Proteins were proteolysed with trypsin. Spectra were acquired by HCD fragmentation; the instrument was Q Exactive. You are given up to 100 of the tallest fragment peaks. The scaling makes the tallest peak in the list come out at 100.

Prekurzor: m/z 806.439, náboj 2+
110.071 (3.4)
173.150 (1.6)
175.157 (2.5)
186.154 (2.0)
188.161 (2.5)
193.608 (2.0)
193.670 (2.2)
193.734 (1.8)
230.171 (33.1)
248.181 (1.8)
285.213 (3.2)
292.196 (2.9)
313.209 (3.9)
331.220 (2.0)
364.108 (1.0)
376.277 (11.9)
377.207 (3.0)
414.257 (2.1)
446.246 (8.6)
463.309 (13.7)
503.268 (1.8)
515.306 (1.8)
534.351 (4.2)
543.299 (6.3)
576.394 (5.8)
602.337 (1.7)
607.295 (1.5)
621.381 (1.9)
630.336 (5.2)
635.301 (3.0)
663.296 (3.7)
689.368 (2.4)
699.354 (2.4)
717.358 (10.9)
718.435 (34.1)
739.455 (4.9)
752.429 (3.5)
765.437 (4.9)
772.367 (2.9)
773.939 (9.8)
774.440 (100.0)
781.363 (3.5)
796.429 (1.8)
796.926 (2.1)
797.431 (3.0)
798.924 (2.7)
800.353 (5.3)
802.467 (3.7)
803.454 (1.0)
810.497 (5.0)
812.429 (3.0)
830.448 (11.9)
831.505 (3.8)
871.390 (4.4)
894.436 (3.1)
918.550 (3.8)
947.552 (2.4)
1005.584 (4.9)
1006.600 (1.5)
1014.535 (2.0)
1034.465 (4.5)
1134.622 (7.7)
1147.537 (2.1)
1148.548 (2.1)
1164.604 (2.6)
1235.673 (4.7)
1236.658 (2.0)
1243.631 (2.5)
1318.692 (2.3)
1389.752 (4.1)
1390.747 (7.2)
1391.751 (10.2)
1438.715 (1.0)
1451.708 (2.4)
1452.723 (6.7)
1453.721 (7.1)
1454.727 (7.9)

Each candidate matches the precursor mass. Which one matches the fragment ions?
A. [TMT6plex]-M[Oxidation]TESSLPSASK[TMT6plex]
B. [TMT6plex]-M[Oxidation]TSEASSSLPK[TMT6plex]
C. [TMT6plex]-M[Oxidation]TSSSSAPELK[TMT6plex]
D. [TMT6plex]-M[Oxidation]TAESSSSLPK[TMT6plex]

A, peptide [TMT6plex]-M[Oxidation]TESSLPSASK[TMT6plex]. Compare the matched b and y ions: 14 for A, 5 for B, 4 for C and 4 for D.

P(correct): 99%
Annotated peaks:
precursor-64(2+)	774.440
y(5)	718.435
cleaved tag	230.171
y(2)	463.309
b(6)-64	830.448
y(1)	376.277
y(9)	1134.622
b(3)-64	543.299
b(4)-64	630.336
y(8)	1005.584
y(10)	1235.673
y(3)	534.351
y(7)	918.550
y(6)	831.505
b(5)	781.363
b(6)	894.436
b(1)	377.207
precursor-18(2+)	797.431
b(2)-64	414.257
b(8)-64	1014.535
y(4)	621.381
b(3)	607.295
Probable second peptide in the scan: [TMT6plex]-TDGC[Carbamidomethyl]HAYLSK[TMT6plex] (2+), giving b(2) 446.246, b(3) 503.268, y(3) 576.394, b(4) 663.296, y(4) 739.455, b(5) 800.353, y(5) 810.497, b(6) 871.390, y(6) 947.552, b(7) 1034.465, b(8) 1147.537, y(8) 1164.604